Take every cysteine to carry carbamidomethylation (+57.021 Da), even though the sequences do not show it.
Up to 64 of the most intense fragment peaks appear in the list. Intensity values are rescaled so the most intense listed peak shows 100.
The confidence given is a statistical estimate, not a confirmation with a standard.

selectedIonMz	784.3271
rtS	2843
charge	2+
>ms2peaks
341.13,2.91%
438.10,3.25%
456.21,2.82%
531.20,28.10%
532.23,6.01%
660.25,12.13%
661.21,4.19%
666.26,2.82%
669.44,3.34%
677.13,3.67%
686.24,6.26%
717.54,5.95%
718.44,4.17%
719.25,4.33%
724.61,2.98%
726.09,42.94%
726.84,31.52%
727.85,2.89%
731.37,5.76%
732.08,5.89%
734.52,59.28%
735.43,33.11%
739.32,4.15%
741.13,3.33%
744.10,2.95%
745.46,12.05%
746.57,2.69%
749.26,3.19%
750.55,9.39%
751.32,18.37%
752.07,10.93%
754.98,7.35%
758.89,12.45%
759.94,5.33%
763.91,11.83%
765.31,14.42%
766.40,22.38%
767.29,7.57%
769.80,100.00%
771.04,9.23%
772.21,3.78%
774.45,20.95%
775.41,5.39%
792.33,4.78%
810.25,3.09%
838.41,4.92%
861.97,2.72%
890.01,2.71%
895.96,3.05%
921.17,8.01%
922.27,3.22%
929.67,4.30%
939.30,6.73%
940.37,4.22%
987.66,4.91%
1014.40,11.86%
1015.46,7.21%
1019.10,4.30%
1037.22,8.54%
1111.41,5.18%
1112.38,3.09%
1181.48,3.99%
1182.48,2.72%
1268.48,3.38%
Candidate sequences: {"GGGQSS[Phospho]PQEEPTWK": "80%", "GGGQS[Phospho]SPQEEPTWK": "10%"}
Too few site-determining ions to place the modification firmly.
Protein's organism: Mus musculus
Annotation for the leading candidate: 531.20 (y4); 660.25 (y5); 1014.40 (y8); 1181.48 (y9); 1268.48 (y10); 1037.22 (b10); 456.21 (b6-H3PO4); 810.25 (b9-H3PO4); 939.30 (b10-H3PO4); 532.23 (y4 iso1); 661.21 (y5 iso1); 940.37 (b10-H3PO4 iso1); 1015.46 (y8 iso1); 1182.48 (y9 iso1)

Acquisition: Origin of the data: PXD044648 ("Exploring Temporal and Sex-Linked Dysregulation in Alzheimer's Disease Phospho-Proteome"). The sample was prepared from Mus musculus. Proteins were subjected to digestion with trypsin. Note that the data were acquired on LTQ Orbitrap Elite with CID fragmentation. Low-resolution MS/MS; allow 0.5 m/z on fragment masses.